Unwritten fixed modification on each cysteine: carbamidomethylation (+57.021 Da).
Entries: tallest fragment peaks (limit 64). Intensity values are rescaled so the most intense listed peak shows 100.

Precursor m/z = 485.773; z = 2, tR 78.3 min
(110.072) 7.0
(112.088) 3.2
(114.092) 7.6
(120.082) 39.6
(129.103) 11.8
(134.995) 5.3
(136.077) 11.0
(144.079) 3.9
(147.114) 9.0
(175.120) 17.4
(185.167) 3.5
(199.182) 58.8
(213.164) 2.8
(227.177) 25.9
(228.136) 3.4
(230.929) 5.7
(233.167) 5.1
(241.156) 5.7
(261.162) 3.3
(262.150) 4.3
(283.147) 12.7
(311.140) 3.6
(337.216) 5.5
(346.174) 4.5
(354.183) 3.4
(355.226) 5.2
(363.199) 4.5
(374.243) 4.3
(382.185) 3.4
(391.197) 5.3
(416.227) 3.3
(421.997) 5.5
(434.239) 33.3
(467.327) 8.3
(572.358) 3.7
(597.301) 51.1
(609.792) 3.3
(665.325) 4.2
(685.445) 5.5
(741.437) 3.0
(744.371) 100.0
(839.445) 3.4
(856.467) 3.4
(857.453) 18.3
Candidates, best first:
1. LLFYATSR: 0.99
Matched intensity: 76%
Bond coverage: 7 of 7
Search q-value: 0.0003
Protein match: Zinc finger CCCH-type antiviral protein 1 (ZC3HAV1, Q7Z2W4)
Residues: 784-791
Protein's organism: Homo sapiens
Order taken from the database: none
Peak identities:
ion	m/z
immonium R-NH3	112.088
immonium F	120.082
immonium Y	136.077
y1	175.120
a2	199.182
b2	227.177
int(LF-CO)	233.167
int(LF)	261.162
y2	262.150
int(FY-CO)	283.147
int(FY)	311.140
y3-NH3	346.174
y3	363.199
b3	374.243
y4-H2O	416.227
y4	434.239
y5	597.301
y6	744.371
y7-H2O	839.445
y7	857.453

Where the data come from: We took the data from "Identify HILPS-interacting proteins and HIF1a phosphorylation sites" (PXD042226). Sample: Homo sapiens. The sample: material: RNA pull-down eluate; treatment: bait: biotinylated sense HILPS RNA. For digestion, trypsin was used. Instrument used: Q Exactive. Fragmentation used: HCD.